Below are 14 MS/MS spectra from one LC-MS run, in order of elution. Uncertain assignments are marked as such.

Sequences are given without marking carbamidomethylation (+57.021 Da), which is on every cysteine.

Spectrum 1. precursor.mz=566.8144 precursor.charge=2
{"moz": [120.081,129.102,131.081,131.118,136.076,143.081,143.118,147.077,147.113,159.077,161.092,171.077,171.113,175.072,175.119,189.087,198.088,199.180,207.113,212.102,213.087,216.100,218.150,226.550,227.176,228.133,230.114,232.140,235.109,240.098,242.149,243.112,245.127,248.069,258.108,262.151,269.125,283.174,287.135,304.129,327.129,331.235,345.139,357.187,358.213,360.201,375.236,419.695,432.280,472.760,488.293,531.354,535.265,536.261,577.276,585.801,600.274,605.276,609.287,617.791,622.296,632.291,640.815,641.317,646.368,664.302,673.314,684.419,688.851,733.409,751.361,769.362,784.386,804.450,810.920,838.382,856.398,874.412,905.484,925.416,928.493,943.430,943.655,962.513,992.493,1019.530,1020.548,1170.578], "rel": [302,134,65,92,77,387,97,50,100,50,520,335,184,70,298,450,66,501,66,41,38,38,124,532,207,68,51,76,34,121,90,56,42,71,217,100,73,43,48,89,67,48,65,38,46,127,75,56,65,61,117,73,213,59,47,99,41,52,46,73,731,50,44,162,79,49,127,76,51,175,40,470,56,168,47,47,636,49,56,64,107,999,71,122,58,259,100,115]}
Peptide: LGGTASDVTIAK, probability 90%
Marked peaks:
mz,ion
129.102,y1-H2O
143.118,a2
147.113,y1
171.113,b2
218.150,y2
228.133,b3
331.235,y3
432.280,y4
472.760,y10-H2O^2
531.354,y5
646.368,y6
733.409,y7
784.386,b9-H2O
804.450,y8
905.484,y9
962.513,y10
1019.530,y11
Likely interfering peptide: STSSFSCLSR [z=2] - y1 175.119, b2 189.087, y2 262.151, y3 375.236, y4 535.265, y5 622.296, y6 769.362, y7 856.398, y8 943.430

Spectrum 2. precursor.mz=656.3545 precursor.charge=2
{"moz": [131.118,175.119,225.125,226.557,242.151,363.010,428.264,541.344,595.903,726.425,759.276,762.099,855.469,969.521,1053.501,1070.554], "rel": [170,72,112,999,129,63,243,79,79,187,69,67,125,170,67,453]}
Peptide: LQTNENALGPVR, probability 99%
Marked peaks:
mz,ion
175.119,y1
225.125,b2-NH3
242.151,b2
428.264,y4
541.344,y5
726.425,y7
855.469,y8
969.521,y9
1070.554,y10

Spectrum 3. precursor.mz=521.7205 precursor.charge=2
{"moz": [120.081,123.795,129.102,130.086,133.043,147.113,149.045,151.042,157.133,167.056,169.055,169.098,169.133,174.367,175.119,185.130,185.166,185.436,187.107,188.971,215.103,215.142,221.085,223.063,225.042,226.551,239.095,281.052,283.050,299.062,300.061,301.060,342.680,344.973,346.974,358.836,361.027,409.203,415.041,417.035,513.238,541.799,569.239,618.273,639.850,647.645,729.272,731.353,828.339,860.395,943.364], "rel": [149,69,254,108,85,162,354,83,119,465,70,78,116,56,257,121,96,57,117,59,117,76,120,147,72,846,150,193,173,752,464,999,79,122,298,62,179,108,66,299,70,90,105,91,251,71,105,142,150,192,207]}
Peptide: VDVCCFDK, probability 90%
Marked peaks:
mz,ion
120.081,F immonium
129.102,y1-H2O
130.086,y1-NH3
133.043,C(cam) immonium
147.113,y1
187.107,a2
215.103,b2
569.239,y4
729.272,y5
828.339,y6
943.364,y7

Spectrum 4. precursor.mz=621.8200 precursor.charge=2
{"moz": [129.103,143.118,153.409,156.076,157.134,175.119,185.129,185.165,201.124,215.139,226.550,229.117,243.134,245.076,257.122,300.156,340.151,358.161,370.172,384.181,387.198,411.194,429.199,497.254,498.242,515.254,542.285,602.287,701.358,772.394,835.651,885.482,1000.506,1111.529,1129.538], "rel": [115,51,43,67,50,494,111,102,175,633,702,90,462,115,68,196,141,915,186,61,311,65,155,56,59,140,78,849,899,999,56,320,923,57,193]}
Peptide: LEDLAVSQPDR, probability 99%
Marked peaks:
mz,ion
157.134,internal LA-CO
175.119,y1
185.129,internal LA
201.124,internal DL-CO
215.139,a2
229.117,internal DL
243.134,b2
245.076,internal ED
300.156,internal DLA
340.151,b3-H2O
358.161,b3
370.172,y3-NH3
387.198,y3
429.199,internal EDLA
515.254,y4
542.285,b5
602.287,y5
701.358,y6
772.394,y7
885.482,y8
1000.506,y9
1111.529,y10-H2O
1129.538,y10

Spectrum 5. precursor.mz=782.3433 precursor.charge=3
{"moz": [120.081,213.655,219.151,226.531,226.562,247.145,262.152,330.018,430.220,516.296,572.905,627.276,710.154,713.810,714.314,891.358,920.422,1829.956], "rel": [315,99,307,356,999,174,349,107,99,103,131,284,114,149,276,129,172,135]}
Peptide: FVNSVQEDPDM(ox)FGHVSYDSR, probability 90%
Marked peaks:
mz,ion
120.081,F immonium
219.151,a2
247.145,b2
262.152,y2
627.276,y5
713.810,y12^2
891.358,y15-NH3^2
920.422,y8

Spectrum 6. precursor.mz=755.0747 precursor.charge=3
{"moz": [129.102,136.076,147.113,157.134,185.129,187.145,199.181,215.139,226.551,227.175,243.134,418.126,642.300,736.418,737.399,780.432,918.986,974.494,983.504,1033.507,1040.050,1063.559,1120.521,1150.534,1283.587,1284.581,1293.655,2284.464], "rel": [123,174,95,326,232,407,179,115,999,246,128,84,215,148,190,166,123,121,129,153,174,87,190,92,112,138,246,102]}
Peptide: AILENYFAGRPQKAEDTIVK, probability 90%
Marked peaks:
mz,ion
129.102,y1-H2O
136.076,Y immonium
147.113,y1
157.134,a2
185.129,b2
918.986,y16^2
974.494,y17-H2O^2
983.504,y17^2
1040.050,y18^2

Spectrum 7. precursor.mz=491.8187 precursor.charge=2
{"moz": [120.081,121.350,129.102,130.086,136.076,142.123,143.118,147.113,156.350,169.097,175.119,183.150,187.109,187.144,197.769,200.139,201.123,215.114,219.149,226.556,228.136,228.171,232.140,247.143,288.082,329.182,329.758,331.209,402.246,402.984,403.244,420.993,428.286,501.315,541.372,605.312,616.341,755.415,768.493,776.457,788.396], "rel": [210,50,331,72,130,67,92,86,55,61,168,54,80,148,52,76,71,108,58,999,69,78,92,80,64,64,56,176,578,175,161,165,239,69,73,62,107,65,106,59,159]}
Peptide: LTNILPAIK, probability 90%
Marked peaks:
mz,ion
129.102,y1-H2O
130.086,y1-NH3
147.113,y1
187.144,a2
329.182,b3
428.286,y4
541.372,y5
768.493,y7
Likely interfering peptide: VKFVIVGDDVAVGR [z=3] - y1 175.119, b2 228.171, y2 232.140, y3 331.209, y4 402.246, y5 501.315, y6 616.341

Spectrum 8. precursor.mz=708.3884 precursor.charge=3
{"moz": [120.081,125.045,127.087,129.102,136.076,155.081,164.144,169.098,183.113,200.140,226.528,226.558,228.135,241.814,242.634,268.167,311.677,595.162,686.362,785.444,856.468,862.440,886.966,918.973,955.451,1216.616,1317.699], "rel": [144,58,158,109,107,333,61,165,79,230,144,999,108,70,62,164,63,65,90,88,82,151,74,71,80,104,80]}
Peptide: GPVPAVLTATSTATAVYYGRK, probability 90%
Marked peaks:
mz,ion
127.087,a2
129.102,y1-H2O
136.076,Y immonium
155.081,b2
268.167,internal VPA
686.362,y5
785.444,y6
856.468,y7
886.966,y17^2
1216.616,y11
1317.699,y12

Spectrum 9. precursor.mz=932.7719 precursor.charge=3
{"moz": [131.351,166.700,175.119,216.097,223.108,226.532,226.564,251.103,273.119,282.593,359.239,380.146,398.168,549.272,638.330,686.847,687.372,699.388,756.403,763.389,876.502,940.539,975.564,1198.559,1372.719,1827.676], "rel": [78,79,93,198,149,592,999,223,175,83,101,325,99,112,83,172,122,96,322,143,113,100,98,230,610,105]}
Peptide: TNGQPDWQNSHFTDVEALGPQDLAR, probability 90%
Marked peaks:
mz,ion
175.119,y1
216.097,b2
273.119,b3
359.239,y3
398.168,internal GQPD
699.388,y6
756.403,y7
940.539,y9
1198.559,y21^2

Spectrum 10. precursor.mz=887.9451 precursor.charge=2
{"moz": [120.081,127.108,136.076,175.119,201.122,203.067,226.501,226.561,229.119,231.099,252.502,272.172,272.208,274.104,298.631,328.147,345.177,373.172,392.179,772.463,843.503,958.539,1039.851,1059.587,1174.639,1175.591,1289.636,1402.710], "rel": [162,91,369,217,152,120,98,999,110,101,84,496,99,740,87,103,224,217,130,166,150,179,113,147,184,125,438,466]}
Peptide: SDAVIDDTDAALQLATR, probability 99%
Marked peaks:
mz,ion
175.119,y1
201.122,internal ID-CO
203.067,b2
229.119,internal ID
274.104,b3
345.177,a4
373.172,b4
772.463,y7
843.503,y8
958.539,y9
1059.587,y10
1289.636,y12
1402.710,y13

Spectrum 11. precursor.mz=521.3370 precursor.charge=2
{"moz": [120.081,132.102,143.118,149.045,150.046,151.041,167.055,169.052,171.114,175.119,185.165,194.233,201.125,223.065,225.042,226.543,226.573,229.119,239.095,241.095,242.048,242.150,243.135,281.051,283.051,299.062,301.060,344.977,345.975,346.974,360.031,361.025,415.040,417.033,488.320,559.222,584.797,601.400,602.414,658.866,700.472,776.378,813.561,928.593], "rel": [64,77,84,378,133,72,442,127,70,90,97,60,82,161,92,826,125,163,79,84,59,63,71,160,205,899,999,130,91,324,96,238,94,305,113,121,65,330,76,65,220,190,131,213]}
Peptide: IDIVLTLVR, probability 99%
Marked peaks:
mz,ion
175.119,y1
201.125,a2
229.119,b2
488.320,y4
601.400,y5
700.472,y6
813.561,y7
928.593,y8

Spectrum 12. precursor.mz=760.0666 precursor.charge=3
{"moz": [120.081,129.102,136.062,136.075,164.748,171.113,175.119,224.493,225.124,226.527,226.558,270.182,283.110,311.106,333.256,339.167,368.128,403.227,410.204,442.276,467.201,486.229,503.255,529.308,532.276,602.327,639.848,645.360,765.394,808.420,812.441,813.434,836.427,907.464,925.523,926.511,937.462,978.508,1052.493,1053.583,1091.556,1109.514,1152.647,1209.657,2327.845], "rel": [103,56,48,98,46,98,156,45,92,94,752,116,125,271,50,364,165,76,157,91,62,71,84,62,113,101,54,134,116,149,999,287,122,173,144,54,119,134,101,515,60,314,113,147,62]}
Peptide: VAVVTGGGSGIGTMIAAAYVQNGGK, probability 90%
Marked peaks:
mz,ion
129.102,y1-H2O
136.075,Y immonium
171.113,b2
270.182,b3
410.204,y8-NH3^2
486.229,y5-NH3
503.255,y5
602.327,y6
765.394,y7
836.427,y8
907.464,y9
978.508,y10
Likely interfering peptide: M(ox)YGVGAIPWSPLGR [z=2] - y1 175.119, b2 311.106, b3 368.128, y4 442.276, y5 529.308, y7 812.441, y8 925.523, y10 1053.583, y11 1152.647

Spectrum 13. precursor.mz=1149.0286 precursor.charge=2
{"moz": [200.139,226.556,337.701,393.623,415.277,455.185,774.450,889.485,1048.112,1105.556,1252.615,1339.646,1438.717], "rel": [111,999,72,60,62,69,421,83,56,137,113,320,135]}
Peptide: QVDEEEEVSFSEDPIEFIR, probability 90%
Marked peaks:
mz,ion
200.139,a2
774.450,y6
889.485,y7
1105.556,y9
1252.615,y10
1339.646,y11
1438.717,y12

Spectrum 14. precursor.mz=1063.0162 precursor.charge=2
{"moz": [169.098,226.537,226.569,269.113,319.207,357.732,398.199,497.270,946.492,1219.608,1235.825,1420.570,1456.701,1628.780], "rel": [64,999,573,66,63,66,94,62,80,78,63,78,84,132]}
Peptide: APTGAVGDSTFDAFQWDVLK, probability 60%; alternatively none of these, probability 40%
Marked peaks:
mz,ion
169.098,b2
398.199,b5
497.270,b6
1456.701,y12
1628.780,y14

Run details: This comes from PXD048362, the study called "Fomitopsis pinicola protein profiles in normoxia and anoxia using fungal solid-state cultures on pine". The origin of the sample is Fomitopsis pinicola. Digestion of the proteins employed trypsin. Measurements were performed with Orbitrap Exploris 480 as the instrument.